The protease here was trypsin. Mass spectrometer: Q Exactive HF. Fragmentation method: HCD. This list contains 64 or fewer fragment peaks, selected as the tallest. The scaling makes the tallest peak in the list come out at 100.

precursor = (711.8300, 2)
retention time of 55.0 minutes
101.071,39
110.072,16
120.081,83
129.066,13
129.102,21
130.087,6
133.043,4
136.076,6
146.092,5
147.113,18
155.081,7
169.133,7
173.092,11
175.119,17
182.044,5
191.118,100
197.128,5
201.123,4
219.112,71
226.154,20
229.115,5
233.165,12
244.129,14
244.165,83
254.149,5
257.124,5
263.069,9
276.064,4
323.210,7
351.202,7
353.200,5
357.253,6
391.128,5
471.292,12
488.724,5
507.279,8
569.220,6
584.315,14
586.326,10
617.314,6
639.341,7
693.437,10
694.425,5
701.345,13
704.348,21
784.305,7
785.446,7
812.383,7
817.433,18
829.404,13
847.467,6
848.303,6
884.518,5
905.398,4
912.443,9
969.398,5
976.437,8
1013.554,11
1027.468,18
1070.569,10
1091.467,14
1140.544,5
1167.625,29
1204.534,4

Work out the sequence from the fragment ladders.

The 2+ precursor at m/z 711.8300 corresponds to a neutral mass of 1421.645 Da.

y ladder, read from the C-terminal end, beginning with water plus a proton (19.018):
y1 147.113: +128.095 = K
y2 244.165: +97.052 = P
y3 357.253: +113.088 = L/I
y4 471.292: +114.039 = N
y6 701.345: +230.053 = a gap consistent with D + D
y7 829.404: +128.059 = Q
y8 976.437: +147.033 = M(+15.99)
y9 1091.467: +115.030 = D
From the end of the y ladder to the whole peptide (MH+): 331.19 = an unassigned stretch

So far the sequence reads (331.19 Da)DM(+15.99)Q(230.053 Da)NLPK, with masses in place of the unread parts. L stands for leucine or isoleucine, which have the same mass.

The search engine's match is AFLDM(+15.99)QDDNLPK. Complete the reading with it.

AFL weighs 331.190, for the gap of 331.19.
DD weighs 230.054, for the gap of 230.053.
Peptide mass: 1421.650 Da (calculated).

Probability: 0.99
Peak assignments:
- y1, 147.113
- y2, 244.165
- y3, 357.253
- y4, 471.292
- y6, 701.345
- y7, 829.404
- y8, 976.437
- y8^2, 488.724
- y9, 1091.467
- b2, 219.112
- y1-H2O, 129.102
- y1-NH3, 130.087
- y2-H2O, 226.154
- y7-NH3, 812.383
- y8-CH4SO, 912.443
- y9-CH4SO, 1027.468
- y10-CH4SO, 1140.544
- a2, 191.118
- int DM(+15.99), 263.069
- int DM(+15.99)Q, 391.128
- immonium Q, 101.071
- immonium F, 120.081